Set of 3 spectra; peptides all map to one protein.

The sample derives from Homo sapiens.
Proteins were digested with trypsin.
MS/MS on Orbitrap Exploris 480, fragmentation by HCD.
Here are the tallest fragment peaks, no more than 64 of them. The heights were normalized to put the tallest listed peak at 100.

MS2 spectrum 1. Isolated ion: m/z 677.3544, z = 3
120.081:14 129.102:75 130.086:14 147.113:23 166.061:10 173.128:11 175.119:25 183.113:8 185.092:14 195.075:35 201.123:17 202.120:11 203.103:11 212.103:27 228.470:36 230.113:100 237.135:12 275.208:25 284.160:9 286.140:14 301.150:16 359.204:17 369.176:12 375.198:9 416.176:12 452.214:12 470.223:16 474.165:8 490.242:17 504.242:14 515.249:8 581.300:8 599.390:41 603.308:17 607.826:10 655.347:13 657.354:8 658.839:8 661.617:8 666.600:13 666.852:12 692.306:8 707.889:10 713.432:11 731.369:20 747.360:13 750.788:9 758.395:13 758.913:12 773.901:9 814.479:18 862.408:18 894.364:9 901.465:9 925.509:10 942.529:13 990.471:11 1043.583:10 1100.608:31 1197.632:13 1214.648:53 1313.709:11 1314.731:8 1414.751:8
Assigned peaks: 147.113 y1 +K; 275.208 y2 +K; 599.390 y5 +PNI; 713.432 y6 +N; 814.479 y7 +T; 942.529 y8 +Q; 1043.583 y9 +T; 1100.608 y10 +G; 1214.648 y11 +N; 607.826 y11 2+; 1313.709 y12 +V; 657.354 y12 2+; 1414.751 y13 +T; 707.889 y13 2+; 230.113 b2 +TQ; 301.150 b3 +A; 416.176 b4 +D; 515.249 b5 +V; 129.102 y1-H2O; 130.086 y1-NH3; 925.509 y8-NH3; 1197.632 y11-NH3; 212.103 b2-H2O; 202.120 a2; 173.128 internal-VT-CO; 183.113 internal-VT-H2O; 185.092 internal-TT-H2O; 201.123 internal-VT; 203.103 internal-TT; 286.140 internal-ADV
Putative peptide: TQADVTTVNGTQTNPNIKK
How sure: 0.99
Other candidates: nothing close
Probably co-isolated: SSDVHSSGSSDAHMDASGPSDSDMPSR (4+, m/z 677.27): 175.119 y1; 359.204 y3; 490.242 y4; 692.306 y6; 894.364 y8

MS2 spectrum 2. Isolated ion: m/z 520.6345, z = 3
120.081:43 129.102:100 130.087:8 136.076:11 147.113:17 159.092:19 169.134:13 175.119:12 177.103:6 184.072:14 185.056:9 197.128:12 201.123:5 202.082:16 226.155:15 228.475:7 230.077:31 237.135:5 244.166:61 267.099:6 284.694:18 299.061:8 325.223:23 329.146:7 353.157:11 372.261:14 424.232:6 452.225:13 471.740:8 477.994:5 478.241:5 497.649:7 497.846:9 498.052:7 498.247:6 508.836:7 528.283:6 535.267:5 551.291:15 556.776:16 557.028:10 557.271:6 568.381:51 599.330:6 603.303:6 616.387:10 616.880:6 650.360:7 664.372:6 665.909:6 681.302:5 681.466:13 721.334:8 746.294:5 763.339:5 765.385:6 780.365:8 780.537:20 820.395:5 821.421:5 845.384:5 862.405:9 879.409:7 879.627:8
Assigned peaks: 147.113 y1 +K; 244.166 y2 +P; 372.261 y3 +K; 568.381 y5 +PV; 284.694 y5 2+; 681.466 y6 +L; 780.537 y7 +V; 508.836 y9 2+ +HV; 665.909 y12 2+ +VTN; 230.077 b2 +ND; 329.146 b3 +V; 681.302 b6 +TNH; 780.365 b7 +V; 129.102 y1-H2O; 130.087 y1-NH3; 226.155 y2-H2O; 763.339 b7-NH3; 862.405 b8-NH3; 650.360 b12-NH3 2+; 202.082 a2; 325.223 internal-PVK; 353.157 internal-TNH; 452.225 internal-VTNH
Putative peptide: NDVTNHVVLPVKPK
How sure: 0.99
Other candidates: nothing close

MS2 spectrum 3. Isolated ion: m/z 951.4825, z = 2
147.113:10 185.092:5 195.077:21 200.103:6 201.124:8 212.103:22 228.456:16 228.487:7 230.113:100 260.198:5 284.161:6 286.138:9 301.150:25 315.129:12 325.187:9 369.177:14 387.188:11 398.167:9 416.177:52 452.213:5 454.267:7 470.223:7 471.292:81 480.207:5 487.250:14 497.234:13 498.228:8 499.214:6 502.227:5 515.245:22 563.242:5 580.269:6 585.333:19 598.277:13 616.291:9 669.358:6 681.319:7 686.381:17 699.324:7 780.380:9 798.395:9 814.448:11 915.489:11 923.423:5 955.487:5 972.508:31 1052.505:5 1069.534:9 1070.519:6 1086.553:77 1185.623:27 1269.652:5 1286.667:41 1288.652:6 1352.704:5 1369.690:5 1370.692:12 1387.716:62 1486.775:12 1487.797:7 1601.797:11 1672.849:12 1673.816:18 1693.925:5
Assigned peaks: 147.113 y1 +K; 260.198 y2 +I; 471.292 y4 +PN; 585.333 y5 +N; 686.381 y6 +T; 814.448 y7 +Q; 915.489 y8 +T; 972.508 y9 +G; 1086.553 y10 +N; 1185.623 y11 +V; 1286.667 y12 +T; 1387.716 y13 +T; 1486.775 y14 +V; 1601.797 y15 +D; 1672.849 y16 +A; 230.113 b2 +TQ; 301.150 b3 +A; 416.177 b4 +D; 515.245 b5 +V; 616.291 b6 +T; 454.267 y4-NH3; 669.358 y6-NH3; 955.487 y9-NH3; 1069.534 y10-NH3; 1269.652 y12-NH3; 1369.690 y13-H2O; 1370.692 y13-NH3; 212.103 b2-H2O; 398.167 b4-H2O; 497.234 b5-H2O; 598.277 b6-H2O; 699.324 b7-H2O; 798.395 b8-H2O; 1070.519 b11-H2O; 487.250 a5; 200.103 internal-QA; 201.124 internal-VT; 286.138 internal-ADV; 315.129 internal-QAD; 325.187 internal-PNI; 387.188 internal-ADVT
Putative peptide: TQADVTTVNGTQTNPNIK
How sure: 0.99
Other candidates: nothing close

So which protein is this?
Cytoskeleton-associated protein 2-like (CKAP2L, Q8IYA6).

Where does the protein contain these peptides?
NDVTNHVVLPVKPK (58-71), TQADVTTVNGTQTNPNIK (439-456), TQADVTTVNGTQTNPNIKK (439-457).

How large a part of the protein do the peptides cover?
Covered residues: 33/745 (4%).